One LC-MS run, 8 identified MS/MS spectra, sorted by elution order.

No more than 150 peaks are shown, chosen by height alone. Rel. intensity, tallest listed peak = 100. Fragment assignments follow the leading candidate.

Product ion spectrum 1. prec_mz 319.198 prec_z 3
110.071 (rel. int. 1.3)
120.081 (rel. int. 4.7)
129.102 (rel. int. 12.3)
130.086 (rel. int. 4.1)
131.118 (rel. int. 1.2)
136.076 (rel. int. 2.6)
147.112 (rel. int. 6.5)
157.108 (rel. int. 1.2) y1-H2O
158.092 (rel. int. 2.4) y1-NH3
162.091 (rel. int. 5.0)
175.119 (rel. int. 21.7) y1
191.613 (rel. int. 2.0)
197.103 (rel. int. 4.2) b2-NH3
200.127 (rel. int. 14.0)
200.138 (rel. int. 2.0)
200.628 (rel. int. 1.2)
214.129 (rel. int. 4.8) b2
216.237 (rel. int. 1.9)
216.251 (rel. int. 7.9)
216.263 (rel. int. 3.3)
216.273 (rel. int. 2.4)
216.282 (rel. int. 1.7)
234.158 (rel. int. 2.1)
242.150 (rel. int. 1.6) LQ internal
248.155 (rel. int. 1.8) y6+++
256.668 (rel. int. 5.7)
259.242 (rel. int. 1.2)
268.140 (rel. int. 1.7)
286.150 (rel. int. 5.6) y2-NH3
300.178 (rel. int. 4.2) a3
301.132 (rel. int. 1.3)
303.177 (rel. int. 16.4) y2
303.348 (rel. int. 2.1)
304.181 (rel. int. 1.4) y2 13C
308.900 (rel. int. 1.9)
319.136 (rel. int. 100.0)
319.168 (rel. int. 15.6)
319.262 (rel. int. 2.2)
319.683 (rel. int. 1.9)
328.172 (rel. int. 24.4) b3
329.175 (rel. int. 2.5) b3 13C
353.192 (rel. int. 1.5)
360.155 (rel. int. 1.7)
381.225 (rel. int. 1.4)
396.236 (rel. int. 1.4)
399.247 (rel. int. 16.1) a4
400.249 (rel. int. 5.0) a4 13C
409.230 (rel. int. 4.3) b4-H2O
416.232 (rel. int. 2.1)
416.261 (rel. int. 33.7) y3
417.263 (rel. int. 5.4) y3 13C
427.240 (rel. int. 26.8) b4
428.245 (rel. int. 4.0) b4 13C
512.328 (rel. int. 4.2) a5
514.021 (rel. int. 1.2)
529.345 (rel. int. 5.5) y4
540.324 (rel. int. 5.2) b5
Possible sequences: {"GRNVLLQR": 0.99}

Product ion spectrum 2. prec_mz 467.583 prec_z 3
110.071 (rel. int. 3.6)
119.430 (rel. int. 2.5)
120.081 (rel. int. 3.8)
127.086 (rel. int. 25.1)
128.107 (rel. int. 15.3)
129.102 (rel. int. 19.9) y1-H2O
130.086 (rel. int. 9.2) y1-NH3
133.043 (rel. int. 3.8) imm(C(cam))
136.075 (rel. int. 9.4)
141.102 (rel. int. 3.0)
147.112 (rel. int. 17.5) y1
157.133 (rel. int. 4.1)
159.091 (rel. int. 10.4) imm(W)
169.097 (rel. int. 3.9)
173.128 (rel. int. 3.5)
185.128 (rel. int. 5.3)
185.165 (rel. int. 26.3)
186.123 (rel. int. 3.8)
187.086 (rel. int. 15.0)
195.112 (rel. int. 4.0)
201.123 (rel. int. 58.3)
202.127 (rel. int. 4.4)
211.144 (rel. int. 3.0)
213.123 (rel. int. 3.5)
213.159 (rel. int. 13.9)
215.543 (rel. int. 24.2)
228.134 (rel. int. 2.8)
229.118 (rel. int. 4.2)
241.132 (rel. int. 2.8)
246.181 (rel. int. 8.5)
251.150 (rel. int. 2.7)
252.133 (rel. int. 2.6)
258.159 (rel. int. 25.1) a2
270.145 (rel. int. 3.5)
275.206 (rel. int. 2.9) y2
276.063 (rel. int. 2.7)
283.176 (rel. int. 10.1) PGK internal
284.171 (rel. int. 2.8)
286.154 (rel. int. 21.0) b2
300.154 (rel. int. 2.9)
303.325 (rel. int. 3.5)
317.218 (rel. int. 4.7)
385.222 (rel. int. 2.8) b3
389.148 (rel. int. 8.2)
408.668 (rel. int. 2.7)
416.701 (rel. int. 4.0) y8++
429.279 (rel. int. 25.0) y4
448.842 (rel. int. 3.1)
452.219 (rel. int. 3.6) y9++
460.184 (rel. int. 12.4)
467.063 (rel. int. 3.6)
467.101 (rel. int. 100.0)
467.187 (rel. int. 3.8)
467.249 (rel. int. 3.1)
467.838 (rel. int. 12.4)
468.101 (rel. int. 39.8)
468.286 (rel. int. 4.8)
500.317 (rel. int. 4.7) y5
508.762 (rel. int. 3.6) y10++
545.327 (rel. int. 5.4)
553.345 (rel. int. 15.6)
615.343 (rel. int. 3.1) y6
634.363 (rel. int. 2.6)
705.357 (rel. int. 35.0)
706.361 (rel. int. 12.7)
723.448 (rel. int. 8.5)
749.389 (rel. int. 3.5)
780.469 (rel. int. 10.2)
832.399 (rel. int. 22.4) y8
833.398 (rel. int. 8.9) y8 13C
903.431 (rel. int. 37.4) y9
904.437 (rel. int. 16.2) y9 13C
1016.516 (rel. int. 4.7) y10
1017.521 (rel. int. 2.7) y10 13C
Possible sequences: {"VWVIAGC[+57.0215]DAPGKK": 0.99}

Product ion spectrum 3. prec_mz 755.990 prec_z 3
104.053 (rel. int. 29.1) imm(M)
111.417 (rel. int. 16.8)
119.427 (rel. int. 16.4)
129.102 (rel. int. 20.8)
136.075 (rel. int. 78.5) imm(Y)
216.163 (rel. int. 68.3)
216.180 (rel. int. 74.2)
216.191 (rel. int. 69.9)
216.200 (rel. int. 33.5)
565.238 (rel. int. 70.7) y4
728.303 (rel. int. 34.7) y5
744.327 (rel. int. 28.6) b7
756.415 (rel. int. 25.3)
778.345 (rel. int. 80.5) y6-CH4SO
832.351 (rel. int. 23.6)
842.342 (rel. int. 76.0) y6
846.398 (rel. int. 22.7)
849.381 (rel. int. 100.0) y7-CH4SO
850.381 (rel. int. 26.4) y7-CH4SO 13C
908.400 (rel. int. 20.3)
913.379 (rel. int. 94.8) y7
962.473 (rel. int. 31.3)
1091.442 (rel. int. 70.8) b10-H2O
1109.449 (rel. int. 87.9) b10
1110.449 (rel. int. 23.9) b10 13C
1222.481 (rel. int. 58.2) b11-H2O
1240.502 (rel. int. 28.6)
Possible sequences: {"AYEHTAAYDSMIANYM[+15.9949]NER": 0.90}

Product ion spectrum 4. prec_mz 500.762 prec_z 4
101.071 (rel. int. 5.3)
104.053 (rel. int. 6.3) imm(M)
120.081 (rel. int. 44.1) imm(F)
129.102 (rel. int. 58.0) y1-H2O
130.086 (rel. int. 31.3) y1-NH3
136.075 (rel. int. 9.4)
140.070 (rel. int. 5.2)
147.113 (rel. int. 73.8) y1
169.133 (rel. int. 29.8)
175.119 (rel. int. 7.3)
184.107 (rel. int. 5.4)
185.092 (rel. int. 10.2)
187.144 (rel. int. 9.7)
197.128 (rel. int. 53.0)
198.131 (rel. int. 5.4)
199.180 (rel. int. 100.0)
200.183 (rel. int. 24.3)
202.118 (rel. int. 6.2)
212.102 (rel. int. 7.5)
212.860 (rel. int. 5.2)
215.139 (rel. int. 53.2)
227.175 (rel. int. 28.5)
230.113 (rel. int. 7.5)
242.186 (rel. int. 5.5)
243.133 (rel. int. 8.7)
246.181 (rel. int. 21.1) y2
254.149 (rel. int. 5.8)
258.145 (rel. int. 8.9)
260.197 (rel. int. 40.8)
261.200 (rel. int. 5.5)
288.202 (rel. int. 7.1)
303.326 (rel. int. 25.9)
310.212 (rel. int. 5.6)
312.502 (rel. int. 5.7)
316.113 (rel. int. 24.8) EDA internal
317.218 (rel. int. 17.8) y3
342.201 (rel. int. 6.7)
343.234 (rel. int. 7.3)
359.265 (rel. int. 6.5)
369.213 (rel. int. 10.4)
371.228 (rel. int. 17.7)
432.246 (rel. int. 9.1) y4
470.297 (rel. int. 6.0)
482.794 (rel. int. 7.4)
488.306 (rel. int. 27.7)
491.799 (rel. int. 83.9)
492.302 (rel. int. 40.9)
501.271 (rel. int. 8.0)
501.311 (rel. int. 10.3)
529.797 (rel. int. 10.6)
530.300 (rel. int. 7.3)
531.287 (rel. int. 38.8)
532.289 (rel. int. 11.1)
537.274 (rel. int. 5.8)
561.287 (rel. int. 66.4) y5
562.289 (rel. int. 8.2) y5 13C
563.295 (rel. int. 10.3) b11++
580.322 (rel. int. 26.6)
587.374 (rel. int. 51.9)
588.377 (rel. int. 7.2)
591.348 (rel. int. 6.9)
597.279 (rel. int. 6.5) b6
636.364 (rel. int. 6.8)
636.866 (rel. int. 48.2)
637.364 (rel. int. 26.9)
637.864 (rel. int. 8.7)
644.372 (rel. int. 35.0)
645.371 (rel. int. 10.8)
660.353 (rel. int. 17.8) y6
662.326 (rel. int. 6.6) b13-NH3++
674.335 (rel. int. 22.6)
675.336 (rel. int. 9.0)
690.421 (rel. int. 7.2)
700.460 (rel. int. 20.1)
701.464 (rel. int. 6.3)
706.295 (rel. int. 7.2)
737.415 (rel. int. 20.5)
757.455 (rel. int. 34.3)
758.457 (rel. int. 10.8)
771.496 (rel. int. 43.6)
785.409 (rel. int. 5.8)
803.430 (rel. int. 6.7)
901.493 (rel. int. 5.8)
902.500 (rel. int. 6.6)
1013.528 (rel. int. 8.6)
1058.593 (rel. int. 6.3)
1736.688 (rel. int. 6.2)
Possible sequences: {"GGMTHLGKPVFNTVEDAVK": 0.90}

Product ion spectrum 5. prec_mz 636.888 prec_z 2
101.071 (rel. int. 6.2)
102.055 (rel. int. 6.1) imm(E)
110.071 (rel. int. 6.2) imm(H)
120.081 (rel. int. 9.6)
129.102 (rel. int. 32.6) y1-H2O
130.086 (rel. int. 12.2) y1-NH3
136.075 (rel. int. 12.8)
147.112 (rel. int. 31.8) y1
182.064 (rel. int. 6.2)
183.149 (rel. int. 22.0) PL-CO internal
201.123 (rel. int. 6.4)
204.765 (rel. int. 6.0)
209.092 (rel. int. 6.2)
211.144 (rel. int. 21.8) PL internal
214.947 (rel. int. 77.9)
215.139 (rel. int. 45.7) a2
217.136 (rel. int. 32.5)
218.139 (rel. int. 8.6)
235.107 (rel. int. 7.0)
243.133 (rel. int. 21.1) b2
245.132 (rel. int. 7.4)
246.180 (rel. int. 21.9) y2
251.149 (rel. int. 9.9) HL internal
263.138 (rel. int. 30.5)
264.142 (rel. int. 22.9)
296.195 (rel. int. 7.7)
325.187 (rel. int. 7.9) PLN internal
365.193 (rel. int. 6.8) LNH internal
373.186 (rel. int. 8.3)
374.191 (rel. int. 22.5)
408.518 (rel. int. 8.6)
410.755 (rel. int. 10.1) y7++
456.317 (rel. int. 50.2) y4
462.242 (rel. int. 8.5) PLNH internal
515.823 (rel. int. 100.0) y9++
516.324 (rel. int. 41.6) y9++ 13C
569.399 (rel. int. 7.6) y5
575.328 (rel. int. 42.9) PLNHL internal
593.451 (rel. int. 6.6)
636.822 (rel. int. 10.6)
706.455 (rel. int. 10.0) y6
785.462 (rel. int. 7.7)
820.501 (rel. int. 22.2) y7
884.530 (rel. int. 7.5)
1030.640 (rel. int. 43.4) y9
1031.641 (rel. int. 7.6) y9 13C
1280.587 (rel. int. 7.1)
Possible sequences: {"IEPLNHLPIVK": 0.99}

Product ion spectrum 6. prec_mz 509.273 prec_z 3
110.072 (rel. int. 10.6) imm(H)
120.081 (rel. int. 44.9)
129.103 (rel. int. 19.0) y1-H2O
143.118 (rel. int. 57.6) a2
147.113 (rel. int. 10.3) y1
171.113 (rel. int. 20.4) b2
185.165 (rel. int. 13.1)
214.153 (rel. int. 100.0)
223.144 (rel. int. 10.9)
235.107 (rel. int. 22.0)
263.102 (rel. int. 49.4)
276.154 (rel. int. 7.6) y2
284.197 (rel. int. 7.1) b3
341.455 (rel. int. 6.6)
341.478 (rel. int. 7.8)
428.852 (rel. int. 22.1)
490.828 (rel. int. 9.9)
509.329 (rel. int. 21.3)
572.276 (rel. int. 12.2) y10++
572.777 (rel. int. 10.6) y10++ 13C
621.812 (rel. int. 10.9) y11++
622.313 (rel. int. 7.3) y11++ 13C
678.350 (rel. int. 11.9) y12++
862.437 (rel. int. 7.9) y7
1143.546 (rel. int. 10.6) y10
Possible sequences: {"GILVSGHNLDMLEK": 0.90}

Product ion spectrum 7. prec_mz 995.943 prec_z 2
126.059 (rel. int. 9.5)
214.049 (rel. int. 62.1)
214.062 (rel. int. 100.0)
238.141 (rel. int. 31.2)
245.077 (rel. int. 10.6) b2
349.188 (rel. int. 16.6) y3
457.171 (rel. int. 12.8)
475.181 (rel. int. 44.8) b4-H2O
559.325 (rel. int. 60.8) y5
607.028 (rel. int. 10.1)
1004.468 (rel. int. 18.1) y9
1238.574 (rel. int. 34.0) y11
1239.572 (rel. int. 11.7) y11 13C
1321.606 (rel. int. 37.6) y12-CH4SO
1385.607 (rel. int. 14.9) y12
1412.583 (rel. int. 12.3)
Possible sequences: {"EDFTIM[+15.9949]AYTNDDPIMAK": 0.90}

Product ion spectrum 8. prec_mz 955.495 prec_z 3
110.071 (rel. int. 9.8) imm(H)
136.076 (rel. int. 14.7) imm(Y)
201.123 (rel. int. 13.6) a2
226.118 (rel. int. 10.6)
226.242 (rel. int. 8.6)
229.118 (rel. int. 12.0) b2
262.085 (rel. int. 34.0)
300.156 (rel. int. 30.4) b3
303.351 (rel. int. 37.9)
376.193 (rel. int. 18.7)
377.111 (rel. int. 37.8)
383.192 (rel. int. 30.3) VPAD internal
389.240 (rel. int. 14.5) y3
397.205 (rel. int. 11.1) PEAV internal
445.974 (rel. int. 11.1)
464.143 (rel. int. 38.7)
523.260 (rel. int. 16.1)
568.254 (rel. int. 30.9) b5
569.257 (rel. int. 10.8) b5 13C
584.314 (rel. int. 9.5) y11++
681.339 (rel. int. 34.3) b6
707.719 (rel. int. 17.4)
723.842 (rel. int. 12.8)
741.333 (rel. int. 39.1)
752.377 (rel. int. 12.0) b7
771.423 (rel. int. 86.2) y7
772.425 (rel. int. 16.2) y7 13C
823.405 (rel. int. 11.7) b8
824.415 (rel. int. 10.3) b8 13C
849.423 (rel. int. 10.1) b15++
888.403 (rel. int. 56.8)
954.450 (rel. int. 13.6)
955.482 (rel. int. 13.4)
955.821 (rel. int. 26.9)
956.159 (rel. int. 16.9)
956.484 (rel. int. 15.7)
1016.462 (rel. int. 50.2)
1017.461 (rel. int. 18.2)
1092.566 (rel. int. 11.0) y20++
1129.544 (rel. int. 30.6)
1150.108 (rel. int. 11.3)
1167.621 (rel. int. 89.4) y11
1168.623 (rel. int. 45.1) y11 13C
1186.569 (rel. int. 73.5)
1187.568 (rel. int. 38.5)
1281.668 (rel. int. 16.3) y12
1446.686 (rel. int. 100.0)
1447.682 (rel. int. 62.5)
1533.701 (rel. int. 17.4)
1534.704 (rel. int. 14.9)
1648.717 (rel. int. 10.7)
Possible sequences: {"DIAMHIAAMKPQYLNPEAVPADVIEK": 0.90}

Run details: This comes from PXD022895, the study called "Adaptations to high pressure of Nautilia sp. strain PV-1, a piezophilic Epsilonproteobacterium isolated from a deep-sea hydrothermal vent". Sample species: Nautilia sp. PV-1. Conditions of this sample: strain: PV-1; material: cells; genome: NZ_CP026530. Digestion enzyme: trypsin. Spectra from Q Exactive HF.